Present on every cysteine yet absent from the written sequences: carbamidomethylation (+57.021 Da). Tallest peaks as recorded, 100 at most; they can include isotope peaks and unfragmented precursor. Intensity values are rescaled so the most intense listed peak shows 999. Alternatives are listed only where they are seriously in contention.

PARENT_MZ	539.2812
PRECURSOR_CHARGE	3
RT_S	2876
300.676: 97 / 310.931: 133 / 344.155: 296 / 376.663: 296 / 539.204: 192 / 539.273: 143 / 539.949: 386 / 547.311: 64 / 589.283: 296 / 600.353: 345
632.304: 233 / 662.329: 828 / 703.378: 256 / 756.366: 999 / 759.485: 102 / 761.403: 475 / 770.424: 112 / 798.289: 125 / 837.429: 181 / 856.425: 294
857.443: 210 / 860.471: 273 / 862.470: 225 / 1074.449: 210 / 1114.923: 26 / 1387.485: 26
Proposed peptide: APNFSAPAVVDGEITK
Estimated probability: 0.90
Modifications: none
Formula: C72H114N18O24
Bonds covered: 4 of 15
Source protein: thioredoxin-dependent peroxiredoxin (CHLRE_17g743897v5, A0A2K3CRX7)
Protein positions: 83-98
Measured neutral mass: 1614.822 Da
Interpreted peaks:
* 547.311 = y5
* 662.329 = y6
* 761.403 = y7
* 860.471 = y8
* 756.366 = b8
* 837.429 = b9-H2O

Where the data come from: Taxonomy: Chlamydomonas reinhardtii. Conditions of this sample: material: purified mitochondria; extract: immunoprecipitation eluate. Proteolysis: trypsin. Measured on Q Exactive.